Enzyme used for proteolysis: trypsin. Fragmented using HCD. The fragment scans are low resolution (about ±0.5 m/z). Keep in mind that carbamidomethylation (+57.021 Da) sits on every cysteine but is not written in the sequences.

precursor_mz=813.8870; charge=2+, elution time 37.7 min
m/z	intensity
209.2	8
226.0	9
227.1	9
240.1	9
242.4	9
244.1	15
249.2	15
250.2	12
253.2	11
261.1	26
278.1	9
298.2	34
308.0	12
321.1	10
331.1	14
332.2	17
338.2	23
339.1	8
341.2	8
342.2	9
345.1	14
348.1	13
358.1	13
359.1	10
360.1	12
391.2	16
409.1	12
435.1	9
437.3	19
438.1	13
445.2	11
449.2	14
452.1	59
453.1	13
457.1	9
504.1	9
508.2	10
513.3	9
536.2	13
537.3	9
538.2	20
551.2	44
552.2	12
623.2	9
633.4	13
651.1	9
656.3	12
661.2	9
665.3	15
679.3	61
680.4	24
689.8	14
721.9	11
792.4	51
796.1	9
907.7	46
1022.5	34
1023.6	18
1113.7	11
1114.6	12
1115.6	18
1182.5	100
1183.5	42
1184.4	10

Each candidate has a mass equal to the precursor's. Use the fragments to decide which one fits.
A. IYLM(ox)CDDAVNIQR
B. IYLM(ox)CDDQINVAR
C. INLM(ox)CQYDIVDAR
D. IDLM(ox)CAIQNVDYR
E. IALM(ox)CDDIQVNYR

E, that is, IALM(ox)CDDIQVNYR. b and y ions matched to peaks: 1 for A, 2 for B, 2 for C, 5 for D and 12 for E.

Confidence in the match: very strong, 99%
Annotation: [(298.2, "b3"), (321.1, "y2-NH3"), (338.2, "y2"), (445.2, "b4"), (452.1, "y3"), (453.1, "y3 isotope"), (551.2, "y4"), (552.2, "y4 isotope"), (665.3, "y10^2"), (679.3, "y5"), (680.4, "y5 isotope"), (721.9, "y11^2"), (792.4, "y6"), (1022.5, "y8"), (1023.6, "y8 isotope"), (1182.5, "y9"), (1183.5, "y9 isotope")]